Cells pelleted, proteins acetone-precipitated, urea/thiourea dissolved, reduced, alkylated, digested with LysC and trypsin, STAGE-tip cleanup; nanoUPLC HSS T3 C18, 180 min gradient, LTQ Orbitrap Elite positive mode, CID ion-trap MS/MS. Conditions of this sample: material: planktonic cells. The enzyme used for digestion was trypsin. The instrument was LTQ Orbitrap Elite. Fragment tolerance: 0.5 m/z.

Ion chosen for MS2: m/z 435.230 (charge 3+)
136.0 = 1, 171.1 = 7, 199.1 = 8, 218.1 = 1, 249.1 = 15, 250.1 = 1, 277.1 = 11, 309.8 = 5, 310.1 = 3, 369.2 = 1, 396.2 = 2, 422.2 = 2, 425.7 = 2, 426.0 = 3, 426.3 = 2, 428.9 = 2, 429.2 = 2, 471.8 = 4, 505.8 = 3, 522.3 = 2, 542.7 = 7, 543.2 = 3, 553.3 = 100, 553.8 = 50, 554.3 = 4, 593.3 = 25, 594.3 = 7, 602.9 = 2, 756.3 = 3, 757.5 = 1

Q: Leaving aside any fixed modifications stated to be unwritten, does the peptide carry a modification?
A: No, nothing to report.

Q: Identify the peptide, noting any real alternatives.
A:
1. VVYVDGENRPR: 0.99

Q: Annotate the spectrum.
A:
171.1: a2
199.1: b2
422.2: y7^2
471.8: y8^2
553.3: y9^2
602.9: y10^2

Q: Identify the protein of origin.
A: Aspartate 1-decarboxylase (panD, A0A1E7YWJ2), residues 105 to 115.

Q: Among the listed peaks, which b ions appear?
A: b2.

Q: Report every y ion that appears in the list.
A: y7, y8, y9 and y10.

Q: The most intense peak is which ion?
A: The ion y9^2 gives the peak at m/z 553.3; it corresponds to the last 9 residues (YVDGENRPR), charge 2+.